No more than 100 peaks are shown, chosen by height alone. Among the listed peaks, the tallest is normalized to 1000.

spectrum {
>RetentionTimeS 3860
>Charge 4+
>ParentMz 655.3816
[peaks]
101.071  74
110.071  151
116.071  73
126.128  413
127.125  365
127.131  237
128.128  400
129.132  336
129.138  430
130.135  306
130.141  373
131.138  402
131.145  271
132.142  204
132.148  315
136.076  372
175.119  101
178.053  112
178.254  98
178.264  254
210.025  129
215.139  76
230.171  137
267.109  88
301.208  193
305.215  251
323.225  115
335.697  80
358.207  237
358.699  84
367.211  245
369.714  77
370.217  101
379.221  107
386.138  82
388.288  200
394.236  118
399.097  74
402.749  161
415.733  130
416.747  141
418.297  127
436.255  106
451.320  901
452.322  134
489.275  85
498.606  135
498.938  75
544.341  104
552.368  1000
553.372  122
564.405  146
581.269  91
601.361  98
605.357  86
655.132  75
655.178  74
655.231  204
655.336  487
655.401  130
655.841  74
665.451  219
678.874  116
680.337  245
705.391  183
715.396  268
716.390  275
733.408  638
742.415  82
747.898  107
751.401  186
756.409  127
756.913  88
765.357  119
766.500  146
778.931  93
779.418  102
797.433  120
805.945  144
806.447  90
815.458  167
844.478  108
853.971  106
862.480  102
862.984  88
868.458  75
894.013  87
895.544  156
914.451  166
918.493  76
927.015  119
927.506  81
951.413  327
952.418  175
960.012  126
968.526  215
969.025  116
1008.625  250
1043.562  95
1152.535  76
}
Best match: QK[TMTpro]GDVVLQSDHVIETLTK[TMTpro], probability 99%
Monoisotopic mass: 2617.4936 Da
Share of listed intensity explained: 63%
Backbone bonds with an ion: 10 of 17
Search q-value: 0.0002
Protein match: Unconventional myosin-Ic (Myo1c, Q9WTI7)
Residues: 988-1005
Species: Mus musculus
Precursor neutral mass: 2617.497 Da
Peaks accounted for: a1 at 101.071, H immonium at 110.071, reporter ion at 126.128, reporter ion at 127.125, reporter ion at 127.131, reporter ion at 128.128, reporter ion at 129.132, reporter ion at 129.138, reporter ion at 130.135, reporter ion at 130.141, reporter ion at 131.138, reporter ion at 131.145, reporter ion at 132.142, reporter ion at 132.148, internal TL at 215.139, intact tag at 305.215, b4-H2O++ at 358.207, b4-NH3++ at 358.699, b4++ at 367.211, b5++ at 416.747, y1 at 451.320, y1 iso1 at 452.322, b2-NH3 at 544.341, y2 at 552.368, y2 iso1 at 553.372, b3-NH3 at 601.361, internal K[TMTpro]GD at 605.357, y3 at 665.451, b10-H2O++ at 678.874, b4-NH3 at 716.390, b4 at 733.408, b11-NH3++ at 747.898, b11++ at 756.409, b11++ iso1 at 756.913, y4 at 766.500, y11-H2O++ at 778.931, y11-NH3++ at 779.418, b12-NH3++ at 797.433, b12++ at 805.945, b12++ iso1 at 806.447, b5-NH3 at 815.458, y12++ at 844.478, b13-NH3++ at 853.971, b13++ at 862.480, b13++ iso1 at 862.984, y13++ at 894.013, y5 at 895.544, b14-NH3++ at 918.493, b14++ at 927.015, b15-H2O++ at 968.526, b15-H2O++ iso1 at 969.025, y6 at 1008.625

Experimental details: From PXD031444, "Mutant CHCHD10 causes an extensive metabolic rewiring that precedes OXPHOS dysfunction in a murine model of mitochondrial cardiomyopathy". The origin of the sample is Mus musculus. Recorded for this sample: material: heart. Peptides were produced with trypsin as the protease. Instrument: Orbitrap Fusion Lumos (fragmentation by HCD).